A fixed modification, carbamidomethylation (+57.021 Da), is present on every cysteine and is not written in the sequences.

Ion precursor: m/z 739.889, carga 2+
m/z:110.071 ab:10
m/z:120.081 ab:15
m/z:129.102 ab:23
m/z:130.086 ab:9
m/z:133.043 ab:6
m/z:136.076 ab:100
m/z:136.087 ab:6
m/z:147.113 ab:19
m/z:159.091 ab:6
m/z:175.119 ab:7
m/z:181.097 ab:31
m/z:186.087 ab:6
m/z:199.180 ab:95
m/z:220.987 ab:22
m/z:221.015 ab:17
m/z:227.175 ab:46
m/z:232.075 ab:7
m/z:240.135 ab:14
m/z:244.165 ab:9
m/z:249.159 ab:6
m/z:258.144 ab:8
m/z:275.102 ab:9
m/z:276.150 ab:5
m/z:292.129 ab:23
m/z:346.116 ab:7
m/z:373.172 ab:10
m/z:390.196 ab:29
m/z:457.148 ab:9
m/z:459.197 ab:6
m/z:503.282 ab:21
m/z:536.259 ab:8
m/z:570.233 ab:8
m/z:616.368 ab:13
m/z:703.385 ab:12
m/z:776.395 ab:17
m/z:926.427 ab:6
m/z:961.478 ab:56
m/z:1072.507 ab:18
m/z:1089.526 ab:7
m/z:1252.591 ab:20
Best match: LIYQGQCLLNEK, 0.99
Matched intensity: 75%
Source protein: Ubiquitin-like protein, putative (PF3D7_0922100, Q8I2T2)
Protein positions: 50-61
Observed mass: 1477.763 Da
Stretches of unproven order: G5-Q6
Explained peaks: 129.10 (y1-H2O); 130.09 (y1-NH3); 133.04 (imm(C(cam))); 136.08 (imm(Y)); 147.11 (y1); 186.09 (internal QG); 199.18 (a2); 227.18 (b2); 258.14 (y2-H2O); 276.15 (y2); 292.13 (internal YQ); 346.12 (internal GQC); 373.17 (y3-NH3); 390.20 (y3); 503.28 (y4); 536.26 (y9-H2O^2); 616.37 (y5); 703.39 (b6); 776.40 (y6); 961.48 (y8); 1072.51 (y9-NH3); 1089.53 (y9); 1252.59 (y10)

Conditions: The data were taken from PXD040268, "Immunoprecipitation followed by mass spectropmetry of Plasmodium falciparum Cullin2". This one is from Plasmodium falciparum 3D7. Conditions of this sample: material: asexual blood-stage parasites (saponin-isolated); genotype: PfCullin-2-cDDHA knock-in (HA-tagged); treatment: bait PfCullin-2-HA; extract: anti-HA immunoprecipitate. Protease used: trypsin. The mass spectrometer used was Q Exactive HF, with HCD as the fragmentation method.